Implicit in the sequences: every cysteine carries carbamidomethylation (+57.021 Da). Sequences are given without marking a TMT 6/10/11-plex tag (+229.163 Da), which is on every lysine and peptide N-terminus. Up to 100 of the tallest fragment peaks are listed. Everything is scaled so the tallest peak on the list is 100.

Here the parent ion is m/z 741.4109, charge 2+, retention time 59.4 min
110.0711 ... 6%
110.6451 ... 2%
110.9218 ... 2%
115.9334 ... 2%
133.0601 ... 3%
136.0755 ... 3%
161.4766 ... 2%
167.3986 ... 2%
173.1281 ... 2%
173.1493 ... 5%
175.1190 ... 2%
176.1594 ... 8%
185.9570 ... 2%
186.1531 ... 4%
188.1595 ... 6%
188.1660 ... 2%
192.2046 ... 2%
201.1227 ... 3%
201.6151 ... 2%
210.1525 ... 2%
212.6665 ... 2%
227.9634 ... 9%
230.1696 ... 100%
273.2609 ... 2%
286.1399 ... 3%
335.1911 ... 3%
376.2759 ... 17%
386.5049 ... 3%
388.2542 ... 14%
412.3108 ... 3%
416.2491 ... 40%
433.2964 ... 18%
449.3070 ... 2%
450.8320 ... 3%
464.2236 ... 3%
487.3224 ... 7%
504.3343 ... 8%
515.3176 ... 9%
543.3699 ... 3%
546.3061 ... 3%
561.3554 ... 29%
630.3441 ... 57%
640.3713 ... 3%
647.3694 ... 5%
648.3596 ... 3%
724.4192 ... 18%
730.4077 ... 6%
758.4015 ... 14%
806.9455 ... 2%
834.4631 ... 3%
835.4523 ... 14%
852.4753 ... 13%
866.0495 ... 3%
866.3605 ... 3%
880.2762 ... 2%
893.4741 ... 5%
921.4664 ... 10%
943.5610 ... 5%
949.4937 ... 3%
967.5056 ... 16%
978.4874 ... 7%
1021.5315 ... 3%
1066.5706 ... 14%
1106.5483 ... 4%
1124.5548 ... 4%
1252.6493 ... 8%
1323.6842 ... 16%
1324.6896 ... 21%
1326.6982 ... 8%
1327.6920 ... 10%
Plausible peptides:
- WVDQYGAGK	99%
Mods: only the fixed ones
Calculated monoisotopic mass: 1480.8080 Da
Error: -0.5 ppm
Share of listed intensity explained: 68%
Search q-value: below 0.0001
Protein's organism: Drosophila melanogaster
Neutral mass: 1480.807 Da
Order not shown by the fragments: none
Peak assignments: Y immonium = 136.0755, tag ion = 230.1696, y1 = 376.2759, a1 = 388.2542, b1 = 416.2491, y2 = 433.2964, a2 = 487.3224, y3 = 504.3343, b2 = 515.3176, y4 = 561.3554, b3 = 630.3441, y5 = 724.4192, a4 = 730.4077, b4 = 758.4015, y6-NH3 = 835.4523, y6 = 852.4753, a5 = 893.4741, b5 = 921.4664, y7-H2O = 949.4937, y7 = 967.5056, b6 = 978.4874, y8 = 1066.5706, b8 = 1106.5483

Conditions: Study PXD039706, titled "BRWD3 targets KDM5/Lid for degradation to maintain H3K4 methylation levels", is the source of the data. The sample analysed here came from Drosophila melanogaster. Recorded for this sample: material: embryos; time: 18-24 h after egg laying; extract: anti-HA immunoprecipitation; mixed conditions: BRWD3-HA IP and Oregon-R control IP, 3 replicates each. The proteins had been digested by trypsin. Mass spectrometer: Orbitrap Fusion. Fragmentation method: HCD.